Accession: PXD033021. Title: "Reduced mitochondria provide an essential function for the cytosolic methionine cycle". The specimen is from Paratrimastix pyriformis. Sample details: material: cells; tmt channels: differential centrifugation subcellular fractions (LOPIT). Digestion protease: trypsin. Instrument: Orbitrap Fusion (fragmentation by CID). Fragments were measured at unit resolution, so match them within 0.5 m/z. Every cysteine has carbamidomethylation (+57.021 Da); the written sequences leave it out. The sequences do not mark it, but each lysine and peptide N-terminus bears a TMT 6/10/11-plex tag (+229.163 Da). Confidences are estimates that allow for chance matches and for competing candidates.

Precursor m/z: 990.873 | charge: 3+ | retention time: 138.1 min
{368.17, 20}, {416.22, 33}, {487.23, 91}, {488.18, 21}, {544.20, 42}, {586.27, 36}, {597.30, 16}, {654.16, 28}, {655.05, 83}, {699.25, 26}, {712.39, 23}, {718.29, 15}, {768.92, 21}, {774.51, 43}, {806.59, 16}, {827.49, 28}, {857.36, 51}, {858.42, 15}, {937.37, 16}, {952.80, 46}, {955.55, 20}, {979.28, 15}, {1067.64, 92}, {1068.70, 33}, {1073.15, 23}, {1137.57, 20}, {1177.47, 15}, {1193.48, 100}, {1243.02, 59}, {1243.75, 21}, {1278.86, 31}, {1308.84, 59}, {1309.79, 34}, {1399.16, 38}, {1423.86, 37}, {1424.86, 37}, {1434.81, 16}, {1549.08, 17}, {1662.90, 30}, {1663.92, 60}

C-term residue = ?
Residue: arginine (R).

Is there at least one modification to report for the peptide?
Negative.

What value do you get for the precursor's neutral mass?
Mass (neutral) 2969.597 Da, computed as (m/z − 1.00728) × 3.

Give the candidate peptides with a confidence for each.
WGAPSEPLPAAQLDPQQQQLVAQLR
Estimated confidence: very high, 99%

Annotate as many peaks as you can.
487.23	y4
586.27	y5
699.25	y6
827.49	y7
955.55	y8
1308.84	y11
655.05	y11^2
1423.86	y12
712.39	y12^2
768.92	y13^2
952.80	y17^2
544.20	b3
857.36	b6
1067.64	b8
1434.81	b12
718.29	b12^2
774.51	b13^2
1662.90	b14
1193.48	b20^2
1243.02	b21^2
1399.16	b24^2
416.22	y3 or b1
937.37	y8-H2O or b7-NH3
488.18	y4 isotope
858.42	b6 isotope
1068.70	b8 isotope
1309.79	y11 isotope
1424.86	y12 isotope